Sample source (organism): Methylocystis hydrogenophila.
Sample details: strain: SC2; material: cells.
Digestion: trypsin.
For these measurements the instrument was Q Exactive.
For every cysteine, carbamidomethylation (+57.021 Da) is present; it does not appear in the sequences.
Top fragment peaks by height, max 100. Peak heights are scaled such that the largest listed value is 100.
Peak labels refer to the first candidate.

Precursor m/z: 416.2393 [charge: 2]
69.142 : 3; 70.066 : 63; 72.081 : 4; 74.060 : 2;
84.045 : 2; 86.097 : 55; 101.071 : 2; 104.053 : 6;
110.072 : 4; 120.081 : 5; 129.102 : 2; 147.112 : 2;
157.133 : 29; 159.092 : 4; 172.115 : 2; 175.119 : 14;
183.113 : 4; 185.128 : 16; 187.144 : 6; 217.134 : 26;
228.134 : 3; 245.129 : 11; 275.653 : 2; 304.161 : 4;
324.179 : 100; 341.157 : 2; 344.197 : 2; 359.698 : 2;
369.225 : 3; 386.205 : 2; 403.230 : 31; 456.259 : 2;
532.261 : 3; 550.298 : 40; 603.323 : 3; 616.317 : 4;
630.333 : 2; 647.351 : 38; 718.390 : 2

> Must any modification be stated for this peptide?
No, nothing to report.

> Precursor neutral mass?
Evaluating 2 × (m/z − 1.00728) gives 830.464 Da.

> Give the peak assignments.
175.119 -> y_1 +R, 304.161 -> y_2 +E, 403.230 -> y_3 +V, 550.298 -> y_4 +F, 275.653 -> y_4++, 647.351 -> y_5 +P, 324.179 -> y_5++, 718.390 -> y_6 +A, 359.698 -> y_6++, 185.128 -> b_2 +LA, 386.205 -> y_3-NH3, 157.133 -> a_2, 217.134 -> int PF-CO, 245.129 -> int PF, 344.197 -> int PFV, 70.066 -> immonium P, 72.081 -> immonium V, 84.045 -> immonium E-H2O, 86.097 -> immonium L/I, 120.081 -> immonium F

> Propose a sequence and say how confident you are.
1) LAPFVER [confident]

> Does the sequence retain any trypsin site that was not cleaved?
Missed sites: 0.